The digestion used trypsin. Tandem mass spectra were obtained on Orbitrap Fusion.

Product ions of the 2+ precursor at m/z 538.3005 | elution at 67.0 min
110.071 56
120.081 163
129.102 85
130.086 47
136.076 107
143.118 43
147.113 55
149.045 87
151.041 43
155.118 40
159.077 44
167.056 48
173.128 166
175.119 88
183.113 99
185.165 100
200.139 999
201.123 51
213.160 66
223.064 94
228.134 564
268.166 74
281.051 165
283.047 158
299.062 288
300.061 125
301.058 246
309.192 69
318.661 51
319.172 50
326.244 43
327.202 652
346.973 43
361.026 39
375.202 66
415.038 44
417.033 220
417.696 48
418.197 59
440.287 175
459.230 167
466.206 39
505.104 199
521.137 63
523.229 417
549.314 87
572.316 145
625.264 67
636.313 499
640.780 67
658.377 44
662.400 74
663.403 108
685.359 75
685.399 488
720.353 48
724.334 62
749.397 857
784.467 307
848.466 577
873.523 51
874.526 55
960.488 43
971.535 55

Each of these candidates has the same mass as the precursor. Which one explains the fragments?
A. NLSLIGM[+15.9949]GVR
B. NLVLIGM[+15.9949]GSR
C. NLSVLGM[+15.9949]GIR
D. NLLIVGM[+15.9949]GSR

Candidate B, NLVLIGM[+15.9949]GSR. Matching b and y ions: 3 for A, 12 for B, 3 for C and 6 for D.

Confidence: 99%
Peak labels: 175.119 y1 | 185.165 internal-LV-CO | 200.139 a2 | 213.160 internal-LV | 228.134 b2 | 309.192 b3-H2O | 318.661 y6²⁺ | 319.172 y3 | 326.244 internal-LVL | 327.202 b3 | 375.202 y7²⁺ | 440.287 b4 | 459.230 y5-CH4SO | 466.206 y4 | 523.229 y5 | 572.316 y6-CH4SO | 636.313 y6 | 685.399 y7-CH4SO | 749.397 y7 | 784.467 y8-CH4SO | 848.466 y8